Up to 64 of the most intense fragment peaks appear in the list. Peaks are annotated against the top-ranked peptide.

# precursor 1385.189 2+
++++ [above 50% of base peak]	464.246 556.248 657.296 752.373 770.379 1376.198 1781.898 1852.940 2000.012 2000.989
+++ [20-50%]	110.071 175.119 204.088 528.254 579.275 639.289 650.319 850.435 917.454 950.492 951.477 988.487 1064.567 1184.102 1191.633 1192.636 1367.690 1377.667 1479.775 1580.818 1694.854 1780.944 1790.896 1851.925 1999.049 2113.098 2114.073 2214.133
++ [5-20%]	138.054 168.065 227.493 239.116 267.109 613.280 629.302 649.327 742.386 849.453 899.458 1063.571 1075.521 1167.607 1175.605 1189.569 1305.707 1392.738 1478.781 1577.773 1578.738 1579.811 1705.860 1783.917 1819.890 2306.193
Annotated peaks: 110.071 -> imm. H; 175.119 -> y1; 239.116 -> int HT; 267.109 -> int EH; 464.246 -> y4; 556.248 -> b5; 579.275 -> y5; 629.302 -> a6; 639.289 -> b6-H2O; 650.319 -> y6; 657.296 -> b6; 742.386 -> a7; 752.373 -> b7-H2O; 770.379 -> b7; 850.435 -> y8; 899.458 -> b8-H2O; 917.454 -> b8; 951.477 -> y9; 988.487 -> b9; 1064.567 -> y10; 1075.521 -> b10; 1175.605 -> y11-NH3; 1189.569 -> b11; 1192.636 -> y11; 1305.707 -> y12; 1376.198 -> precursor-H2O²⁺; 1377.667 -> b13; 1392.738 -> y13; 1479.775 -> y14; 1577.773 -> b15; 1580.818 -> y15; 1694.854 -> y16; 1781.898 -> y17; 1852.940 -> y18; 2000.012 -> y19; 2113.098 -> y20; 2214.133 -> y21
Best hit: FAAEHTIFASNTSSLQITSLAN(+0.98)STTR
ID confidence: confident
PTMs: deamidation on N22
Theoretical neutral mass: 2768.3617 Da
Observed mass: 2768.363 Da

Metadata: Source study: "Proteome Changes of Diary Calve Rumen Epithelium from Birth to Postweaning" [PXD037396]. In terms of species, the sample is from Bos taurus. Experimental condition: strain: Holstein; material: rumen epithelium. Protease: trypsin. Run on Q Exactive HF, fragmented with HCD.